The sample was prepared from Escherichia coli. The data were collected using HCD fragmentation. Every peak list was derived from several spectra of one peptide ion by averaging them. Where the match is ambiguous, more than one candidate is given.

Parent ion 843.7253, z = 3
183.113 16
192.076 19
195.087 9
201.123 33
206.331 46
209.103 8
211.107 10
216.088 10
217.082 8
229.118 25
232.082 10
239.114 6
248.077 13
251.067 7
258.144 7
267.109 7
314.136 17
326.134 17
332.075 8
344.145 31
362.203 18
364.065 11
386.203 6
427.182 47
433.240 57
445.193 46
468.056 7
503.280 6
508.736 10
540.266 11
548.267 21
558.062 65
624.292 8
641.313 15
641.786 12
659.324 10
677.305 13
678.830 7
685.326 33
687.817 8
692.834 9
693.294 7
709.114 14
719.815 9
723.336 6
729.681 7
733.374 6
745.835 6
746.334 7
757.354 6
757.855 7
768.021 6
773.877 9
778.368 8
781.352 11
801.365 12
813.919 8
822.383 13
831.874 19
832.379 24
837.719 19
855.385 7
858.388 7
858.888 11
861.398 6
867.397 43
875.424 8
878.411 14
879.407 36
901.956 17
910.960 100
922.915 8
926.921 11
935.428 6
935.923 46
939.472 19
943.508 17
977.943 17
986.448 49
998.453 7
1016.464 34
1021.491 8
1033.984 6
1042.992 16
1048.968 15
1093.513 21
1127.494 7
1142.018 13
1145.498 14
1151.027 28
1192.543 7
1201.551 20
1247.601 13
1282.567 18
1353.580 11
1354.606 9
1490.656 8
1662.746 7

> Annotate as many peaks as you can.
195.087: HG internal; 201.123: a2+; 209.103: HA internal; 211.107: b2-H2O+; 217.082: TD internal; 229.118: b2+; 239.114: TH internal; 267.109: HE internal; 326.134: b3-H2O+; 344.145: b3+; 362.203: y4+; 427.182: b4-H2O+; 433.240: y5+; 445.193: b4+; 508.736: y10++; 540.266: b5-H2O+; 548.267: y6+; 641.313: b6-H2O+; 641.786: y12++; 659.324: b6+; 677.305: y13++; 685.326: y7+; 692.834: b13++; 745.835: y14++; 746.334: y14++ M+1; 757.354: b14++; 757.855: b14++ M+1; 778.368: b7-H2O+; 781.352: y15++; 801.365: y23+++; 822.383: y8+; 831.874: y16++; 832.379: y16++ M+1; 837.719: parent-H2O+++; 858.388: y17-H2O++; 858.888: y17-NH3++; 861.398: y9-H2O+; 879.407: y9+; 922.915: b17++; 926.921: y18-H2O++; 935.923: y18++; 977.943: y19-NH3++; 986.448: y19++; 998.453: y10-H2O+; 1016.464: y10+; 1021.491: b10-H2O+; 1033.984: y20-H2O++; 1042.992: y20++; 1048.968: b19++; 1093.513: y21++; 1127.494: y11-H2O+; 1142.018: y22-H2O++; 1145.498: y11+; 1151.027: y22++; 1192.543: y23-H2O++; 1201.551: y23++; 1247.601: b12+; 1282.567: y12+; 1490.656: y14+; 1662.746: y16+

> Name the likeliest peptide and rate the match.
[+56.0262]-ATDTLTHATAHAHEHGHHDAGGTK (confidence 99%)